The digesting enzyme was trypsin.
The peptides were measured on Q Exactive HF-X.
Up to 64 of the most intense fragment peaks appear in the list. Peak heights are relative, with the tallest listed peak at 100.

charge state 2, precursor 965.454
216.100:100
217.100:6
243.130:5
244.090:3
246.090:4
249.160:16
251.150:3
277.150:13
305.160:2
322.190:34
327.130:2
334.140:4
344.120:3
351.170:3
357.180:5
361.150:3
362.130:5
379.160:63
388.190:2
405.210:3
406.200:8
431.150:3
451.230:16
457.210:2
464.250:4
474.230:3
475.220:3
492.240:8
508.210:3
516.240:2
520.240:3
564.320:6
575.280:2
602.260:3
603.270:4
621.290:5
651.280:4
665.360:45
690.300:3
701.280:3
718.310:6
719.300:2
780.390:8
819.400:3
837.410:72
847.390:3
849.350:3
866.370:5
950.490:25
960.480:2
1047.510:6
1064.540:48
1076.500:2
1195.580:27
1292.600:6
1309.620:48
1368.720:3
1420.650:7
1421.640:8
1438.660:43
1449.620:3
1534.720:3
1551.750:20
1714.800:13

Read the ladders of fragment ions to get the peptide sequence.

Precursor m/z 965.454, charge 2+, neutral mass 1928.893 Da.

The y-ion series, read from the C-terminus, with a start of 19.018 (water plus a proton):
y2 322.190: +303.172 = a gap (could be F + R, in either order)
y3 451.230: +129.040 = E
y4 564.320: +113.090 = L/I
y5 665.360: +101.040 = T
y6 780.390: +115.030 = D
y7 837.410: +57.020 = G
y8 950.490: +113.080 = L/I
y9 1064.540: +114.050 = N
y10 1195.580: +131.040 = M
y11 1309.620: +114.040 = N
y12 1438.660: +129.040 = E
y13 1551.750: +113.090 = L/I
y14 1714.800: +163.050 = Y
Difference between MH+ and the last y ion: 215.10 = a gap (could be N + T, or Q + S, in either order)

Series: b; read from: N-terminus; start: a proton (1.007):
b2 216.100: +215.093 = a gap (could be N + T, or Q + S, in either order)
b3 379.160: +163.060 = Y
b4 492.240: +113.080 = L/I
b5 621.290: +129.050 = E
b7 866.370: +245.080 = a gap (could be M + N, in either order)

So far the sequence reads <gap 215.093>YLENMNLGDTLE<gap 303.172>, with masses in place of the unread parts. Leu and Ile weigh the same, so both are written L.

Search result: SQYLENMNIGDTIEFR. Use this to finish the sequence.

215.093: SQ, 215.091 by calculation
303.172: FR, 303.170 by calculation
The whole peptide comes to 1928.894 Da, against 1928.893 measured.

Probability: 0.99
Peak assignments: 216.10 = b2; 246.09 = int NM; 305.16 = y2-NH3; 322.19 = y2; 351.17 = a3; 357.18 = int LEN; 361.15 = b3-H2O; 362.13 = b3-NH3; 379.16 = b3; 388.19 = int YLE-H2O; 405.21 = int QYL; 406.20 = int YLE; 451.23 = y3; 464.25 = a4; 474.23 = b4-H2O; 475.22 = b4-NH3; 492.24 = b4; 520.24 = int YLEN; 564.32 = y4; 603.27 = b5-H2O; 621.29 = b5; 665.36 = y5; 718.31 = b6-NH3; 780.39 = y6; 819.40 = y7-H2O; 837.41 = y7; 849.35 = b7-NH3; 866.37 = b7; 950.49 = y8; 1047.51 = y9-NH3; 1064.54 = y9; 1195.58 = y10; 1292.60 = y11-NH3; 1309.62 = y11; 1420.65 = y12-H2O; 1421.64 = y12-NH3; 1438.66 = y12; 1534.72 = y13-NH3; 1551.75 = y13; 1714.80 = y14